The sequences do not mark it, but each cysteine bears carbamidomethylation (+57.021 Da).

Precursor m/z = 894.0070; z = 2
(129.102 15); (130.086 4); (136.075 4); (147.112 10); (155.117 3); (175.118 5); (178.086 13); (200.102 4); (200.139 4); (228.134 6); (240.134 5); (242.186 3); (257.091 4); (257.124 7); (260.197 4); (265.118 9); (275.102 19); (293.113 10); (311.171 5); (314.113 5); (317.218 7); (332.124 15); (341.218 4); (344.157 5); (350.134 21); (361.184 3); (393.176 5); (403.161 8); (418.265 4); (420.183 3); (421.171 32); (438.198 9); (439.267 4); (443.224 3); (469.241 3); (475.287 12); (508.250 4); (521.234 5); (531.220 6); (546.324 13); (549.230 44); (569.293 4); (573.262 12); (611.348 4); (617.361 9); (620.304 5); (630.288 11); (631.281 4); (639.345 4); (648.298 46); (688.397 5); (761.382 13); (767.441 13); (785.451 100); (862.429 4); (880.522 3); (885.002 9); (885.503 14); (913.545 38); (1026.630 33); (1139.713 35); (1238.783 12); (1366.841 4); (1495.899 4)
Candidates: {"[Acetyl]-YSGAQVLLKPAAAGTGLK": "very likely, 90%"}
Monoisotopic mass: 1785.9989 Da
Mass error: +0.3 ppm
Protein: Small ribosomal subunit protein uS5 (rpsE, A0A1P8JJQ5)
Residues: 92-109
Protein's organism: Prevotella intermedia
Observed mass: 1785.999 Da
Stretches of unproven order: Y1-S2
Interpreted peaks: 129.102 [y1-18], 130.086 [y1-17], 136.075 [imm(Y)], 147.112 [y1], 178.086 [a1], 200.102 [internal-AQ], 200.139 [internal-QV-28], 228.134 [internal-QV], 240.134 [internal-PAA], 242.186 [y2-18], 257.124 [internal-GAQ], 260.197 [y2], 265.118 [a2], 275.102 [b2-18], 293.113 [b2], 311.171 [internal-PAAA], 317.218 [y3], 332.124 [b3-18], 341.218 [internal-QVL], 344.157 [internal-SGAQ], 350.134 [b3], 393.176 [a4], 403.161 [b4-18], 418.265 [y4], 421.171 [b4], 469.241 [internal-PAAAGT], 475.287 [y5], 521.234 [a5], 531.220 [b5-18], 546.324 [y6], 549.230 [b5], 617.361 [y7], 620.304 [a6], 630.288 [b6-18], 648.298 [b6], 688.397 [y8], 761.382 [b7], 767.441 [y9-18], 785.451 [y9], 885.002 [parent-18^2], 885.503 [parent-18^2+i], 913.545 [y10], 1026.630 [y11], 1139.713 [y12], 1238.783 [y13], 1366.841 [y14]

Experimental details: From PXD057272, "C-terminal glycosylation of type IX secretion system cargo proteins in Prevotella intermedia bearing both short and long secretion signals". The sample was taken from Prevotella intermedia ATCC 25611 = DSM 20706. The sample: strain: ATCC 25611; medium: brain-heart infusion and tryptic soy broth with hemin, vitamin K and cysteine; time: 24 h growth. The digesting enzyme was trypsin. Instrument of acquisition: Orbitrap Fusion Lumos.